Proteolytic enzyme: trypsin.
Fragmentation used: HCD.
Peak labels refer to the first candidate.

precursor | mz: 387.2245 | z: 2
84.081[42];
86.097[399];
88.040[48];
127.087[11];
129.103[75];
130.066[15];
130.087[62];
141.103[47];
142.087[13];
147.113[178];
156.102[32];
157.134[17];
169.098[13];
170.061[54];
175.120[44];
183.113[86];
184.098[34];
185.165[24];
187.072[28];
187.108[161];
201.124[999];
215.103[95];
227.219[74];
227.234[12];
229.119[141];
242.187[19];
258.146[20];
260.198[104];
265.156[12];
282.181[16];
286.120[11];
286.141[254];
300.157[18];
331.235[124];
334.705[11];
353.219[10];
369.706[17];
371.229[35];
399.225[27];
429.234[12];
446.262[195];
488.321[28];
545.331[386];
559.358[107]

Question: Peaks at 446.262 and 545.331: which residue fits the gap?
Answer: Peak-to-peak difference 99.069; matches valine (V), residue mass 99.068.

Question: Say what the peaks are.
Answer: immonium K-NH3 84.081; immonium L/I 86.097; a1 88.040; y1-H2O 129.103; y1-NH3 130.087; y1 147.113; internal-DA 187.072; internal-VD-CO 187.108; a2 201.124; internal-VD 215.103; b2 229.119; y2-H2O 242.187; y2 260.198; internal-VDA 286.141; internal-DAL 300.157; y3 331.235; internal-LVDA 399.225; y4-NH3 429.234; y4 446.262; y5 545.331

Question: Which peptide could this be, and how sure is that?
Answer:
#1 DLVDALK	very high, 99%

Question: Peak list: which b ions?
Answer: b2.

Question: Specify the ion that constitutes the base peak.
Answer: That peak, m/z 201.124, is a2: the first 2 residues (DL), charge 1+, minus CO.

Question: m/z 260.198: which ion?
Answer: m/z 260.198 is y2: the last 2 residues (LK), charge 1+.